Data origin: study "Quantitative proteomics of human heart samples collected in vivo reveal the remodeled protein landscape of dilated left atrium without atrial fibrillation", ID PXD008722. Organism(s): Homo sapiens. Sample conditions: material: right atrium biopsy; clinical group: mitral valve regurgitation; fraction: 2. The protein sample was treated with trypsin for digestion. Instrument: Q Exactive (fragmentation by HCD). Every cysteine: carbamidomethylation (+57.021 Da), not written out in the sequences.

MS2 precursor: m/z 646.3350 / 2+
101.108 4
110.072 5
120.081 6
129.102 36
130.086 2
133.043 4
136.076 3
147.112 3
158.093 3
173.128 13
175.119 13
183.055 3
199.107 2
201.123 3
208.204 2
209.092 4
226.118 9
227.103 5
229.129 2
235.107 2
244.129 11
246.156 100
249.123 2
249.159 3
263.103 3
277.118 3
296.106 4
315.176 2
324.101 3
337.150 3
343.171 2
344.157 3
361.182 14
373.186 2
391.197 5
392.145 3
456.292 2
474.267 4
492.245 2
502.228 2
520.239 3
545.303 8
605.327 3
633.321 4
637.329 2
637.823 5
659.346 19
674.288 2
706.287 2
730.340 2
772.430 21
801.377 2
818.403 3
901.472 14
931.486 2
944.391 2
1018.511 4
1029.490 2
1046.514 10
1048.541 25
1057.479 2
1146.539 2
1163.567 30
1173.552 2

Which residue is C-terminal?
Arginine, R.

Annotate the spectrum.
{"175.119": "y1", "246.156": "y2", "361.182": "y3", "474.267": "y4", "545.303": "y5", "659.346": "y6", "772.430": "y7", "901.472": "y8", "1048.541": "y9", "1163.567": "y10", "244.129": "b2", "391.197": "b3", "520.239": "b4", "633.321": "b5", "818.403": "b7", "931.486": "b8", "1046.514": "b9", "158.093": "y1-NH3", "229.129": "y2-NH3", "343.171": "y3-H2O", "344.157": "y3-NH3", "1146.539": "y10-NH3", "226.118": "b2-H2O", "227.103": "b2-NH3", "373.186": "b3-H2O", "502.228": "b4-H2O", "730.340": "b6-NH3", "801.377": "b7-NH3", "1029.490": "b9-NH3", "101.108": "a1", "492.245": "a4", "605.327": "a5", "637.329": "precursor-H2O(2+)", "637.823": "precursor-NH3(2+)", "235.107": "int DF-CO", "249.123": "int FE-CO", "263.103": "int DF", "277.118": "int FE", "392.145": "int DFE", "120.081": "immonium F"}

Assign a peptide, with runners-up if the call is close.
KDFELNALN(deam)AR
Conf.: 0.99
Close rivals: none close

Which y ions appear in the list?
y1, y2, y3, y4, y5, y6, y7, y8, y9 and y10.

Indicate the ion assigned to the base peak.
What appears at m/z 246.156 is y2, namely the last 2 residues (AR), charge 1+.

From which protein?
Myosin-7 (MYH7, P12883), residues 1083 to 1093.